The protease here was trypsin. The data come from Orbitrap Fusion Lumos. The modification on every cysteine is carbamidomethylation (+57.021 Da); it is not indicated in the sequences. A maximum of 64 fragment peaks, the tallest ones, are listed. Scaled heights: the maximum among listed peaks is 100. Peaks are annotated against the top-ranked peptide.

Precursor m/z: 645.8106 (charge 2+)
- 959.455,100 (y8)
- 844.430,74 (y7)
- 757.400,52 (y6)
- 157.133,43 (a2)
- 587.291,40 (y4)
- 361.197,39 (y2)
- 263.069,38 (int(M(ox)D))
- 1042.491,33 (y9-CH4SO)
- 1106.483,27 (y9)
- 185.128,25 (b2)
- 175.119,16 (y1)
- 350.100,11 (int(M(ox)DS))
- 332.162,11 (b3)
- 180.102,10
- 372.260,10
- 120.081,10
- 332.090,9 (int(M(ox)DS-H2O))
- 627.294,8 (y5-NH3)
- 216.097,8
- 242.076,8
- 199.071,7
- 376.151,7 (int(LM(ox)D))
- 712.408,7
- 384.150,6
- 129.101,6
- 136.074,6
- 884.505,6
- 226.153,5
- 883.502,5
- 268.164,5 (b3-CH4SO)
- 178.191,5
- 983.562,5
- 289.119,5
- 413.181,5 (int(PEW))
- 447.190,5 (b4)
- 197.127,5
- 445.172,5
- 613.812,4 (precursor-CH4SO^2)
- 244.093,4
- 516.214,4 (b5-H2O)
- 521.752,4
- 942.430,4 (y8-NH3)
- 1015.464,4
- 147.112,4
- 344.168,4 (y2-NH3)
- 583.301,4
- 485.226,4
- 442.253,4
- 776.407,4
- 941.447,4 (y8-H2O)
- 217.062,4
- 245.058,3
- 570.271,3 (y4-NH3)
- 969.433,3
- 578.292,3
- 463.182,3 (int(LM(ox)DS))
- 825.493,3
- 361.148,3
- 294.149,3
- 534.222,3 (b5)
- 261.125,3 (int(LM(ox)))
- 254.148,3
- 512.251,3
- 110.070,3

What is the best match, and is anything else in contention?
ALM(ox)DSLGPEWR (prob. 99%)

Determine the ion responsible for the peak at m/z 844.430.
The peak at m/z 844.430 is the ion y7, which here means the last 7 residues (SLGPEWR), charge 1+.

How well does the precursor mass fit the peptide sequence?
Theoretical m/z = 645.8110, thus error = -0.6 ppm.

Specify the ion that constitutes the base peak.
At m/z 959.455: y8, corresponding to the last 8 residues (DSLGPEWR), charge 1+.

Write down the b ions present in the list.
b2, b3, b4 and b5.